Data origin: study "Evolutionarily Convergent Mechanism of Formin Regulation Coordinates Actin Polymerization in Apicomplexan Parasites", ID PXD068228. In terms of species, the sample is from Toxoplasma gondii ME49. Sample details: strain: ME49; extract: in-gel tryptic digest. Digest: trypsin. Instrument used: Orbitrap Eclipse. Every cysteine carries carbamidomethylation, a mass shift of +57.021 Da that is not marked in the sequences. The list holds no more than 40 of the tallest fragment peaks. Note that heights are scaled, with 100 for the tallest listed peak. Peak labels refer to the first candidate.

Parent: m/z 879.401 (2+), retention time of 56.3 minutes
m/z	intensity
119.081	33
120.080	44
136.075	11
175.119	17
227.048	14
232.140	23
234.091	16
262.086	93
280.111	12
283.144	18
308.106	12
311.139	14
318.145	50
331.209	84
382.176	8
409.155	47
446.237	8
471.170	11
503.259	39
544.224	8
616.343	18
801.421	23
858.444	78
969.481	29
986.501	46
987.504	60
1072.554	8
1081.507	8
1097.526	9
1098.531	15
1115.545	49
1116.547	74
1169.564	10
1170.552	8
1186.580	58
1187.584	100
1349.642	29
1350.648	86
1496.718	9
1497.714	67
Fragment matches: 175.119 = y1 +R, 232.140 = y2 +G, 331.209 = y3 +V, 446.237 = y4 +D, 503.259 = y5 +G, 616.343 = y6 +I, 801.421 = y8 +GQ, 858.444 = y9 +G, 986.501 = y10 +Q, 1115.545 = y11 +E, 1186.580 = y12 +A, 1349.642 = y13 +Y, 1496.718 = y14 +F, 262.086 = b2 +TC, 409.155 = b3 +F, 969.481 = y10-NH3, 1097.526 = y11-H2O, 1169.564 = y12-NH3, 234.091 = a2, 280.111 = CF-CO internal, 283.144 = FY-CO internal, 308.106 = CF internal, 311.139 = FY internal, 382.176 = FYA internal, 471.170 = CFY internal, 120.080 = imm. F, 136.075 = imm. Y
First choice: TCFYAEQGGQIGDVGR [high, 99%]
Modifications: only the fixed ones | Formula: C74H112N22O26S | Monoisotopic mass: 1756.7839 Da | Explained intensity: 61% | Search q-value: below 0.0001 | Protein: Alanine--tRNA ligase (TGME49_219540, S8EMZ1) | Measured neutral mass: 1756.787 Da